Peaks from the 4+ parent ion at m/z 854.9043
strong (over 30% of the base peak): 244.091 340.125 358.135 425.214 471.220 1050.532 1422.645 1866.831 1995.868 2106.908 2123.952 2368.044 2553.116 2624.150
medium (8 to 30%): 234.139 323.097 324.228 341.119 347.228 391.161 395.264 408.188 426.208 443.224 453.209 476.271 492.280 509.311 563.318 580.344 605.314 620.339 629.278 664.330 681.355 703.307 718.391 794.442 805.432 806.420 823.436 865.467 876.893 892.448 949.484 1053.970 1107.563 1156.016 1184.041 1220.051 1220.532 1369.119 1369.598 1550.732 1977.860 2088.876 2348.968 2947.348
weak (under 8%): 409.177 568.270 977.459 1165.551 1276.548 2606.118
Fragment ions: 244.09: b2, 324.23: IPI internal, 340.13: b3-H2O, 347.23: y3, 358.14: b3, 395.26: PIIA internal, 443.22: a4, 453.21: b4-H2O, 471.22: b4, 476.27: y4, 568.27: b5, 580.34: PIIANA internal, 605.31: y5, 664.33: b6-NH3, 681.36: b6, 703.31: y13-NH3 2+, 718.39: y6, 794.44: b7, 805.43: y7, 865.47: b8, 876.89: y16 2+, 892.45: y8, 949.48: y9, 1050.53: y10, 1053.97: y19-NH3 2+, 1107.56: b11, 1165.55: y11, 1184.04: b21 2+, 1276.55: y23 2+, 1422.65: y13, 1550.73: b14, 1866.83: b17, 1977.86: y18-H2O, 1995.87: y18, 2106.91: y19-NH3, 2123.95: y19, 2606.12: y24-NH3
Proposed peptide: ENNIPIIANAGWQENSDKPC[+57.0215]DTGSSIEELSK
Reliability: 0.99
Runners-up: none found
Molecular formula: C143H226N40O55S; Calculated mass: 3415.5838 Da; Precursor error: +1.3 ppm; Explained intensity: 69%; Cleavages seen: 23 of 30; Protein: Phosphoglycerate mutase family protein (SMACR_08675, A0A8S8ZLF3); Location: 65-95; Taxon: Sordaria macrospora; Neutral mass: 3415.588 Da; Order taken from the database: E1-N2, N9-G11, S16-D17, P19-C20, L29-K31

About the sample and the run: The sample under study is from Sordaria macrospora. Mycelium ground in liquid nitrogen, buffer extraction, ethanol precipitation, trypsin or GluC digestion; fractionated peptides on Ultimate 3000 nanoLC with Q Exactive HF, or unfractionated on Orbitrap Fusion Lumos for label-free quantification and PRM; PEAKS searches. Sample conditions: strain: R19027 (wild type); genotype: wild type; genome: PRJNA391581; material: mycelium; time: 7 days; medium: BMM liquid medium; method: trypsin digestion, pH 8. The sample was digested using trypsin.